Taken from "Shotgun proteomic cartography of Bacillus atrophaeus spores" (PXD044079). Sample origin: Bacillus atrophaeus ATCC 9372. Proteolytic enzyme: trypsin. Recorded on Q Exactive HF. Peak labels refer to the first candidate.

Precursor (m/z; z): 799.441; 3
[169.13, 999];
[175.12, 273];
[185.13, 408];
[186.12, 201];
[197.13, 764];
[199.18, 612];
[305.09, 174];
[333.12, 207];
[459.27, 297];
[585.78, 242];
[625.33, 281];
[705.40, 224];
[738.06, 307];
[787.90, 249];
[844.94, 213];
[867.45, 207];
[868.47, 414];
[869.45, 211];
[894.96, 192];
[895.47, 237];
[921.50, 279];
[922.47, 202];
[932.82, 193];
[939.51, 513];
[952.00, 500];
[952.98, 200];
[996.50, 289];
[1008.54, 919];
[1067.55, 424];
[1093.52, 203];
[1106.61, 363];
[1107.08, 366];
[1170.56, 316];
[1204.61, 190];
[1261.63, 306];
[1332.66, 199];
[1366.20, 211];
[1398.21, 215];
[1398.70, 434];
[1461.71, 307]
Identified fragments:
  169.13 PV-CO internal
  1008.54 y19++
  197.13 PV internal
  939.51 y9
  952.00 y18++
  1067.55 y10
  868.47 y8
  185.13 b2
  1106.61 y21++
  738.06 y21+++
  1461.71 y14
  1261.63 y12
  459.27 y5
  175.12 y1
  787.90 y15++
  705.40 y7
  922.47 y9-NH3
  1332.66 y13
  894.96 y17++
  1204.61 y11
Possible sequences:
* ALPVLNTLIEAGHQAYFVGGAVR | 99%
Modifications: none; Molecular formula: C110H174N30O30; Theoretical neutral mass: 2395.3012 Da; Protein: CCA-adding enzyme (cca, A0ABN3ZEX5); Residues: 8-30; Precursor neutral mass: 2395.301 Da; Residues the ladder does not order: A1-L2, P3-V4, T7-L8, F17-V18, G19-V22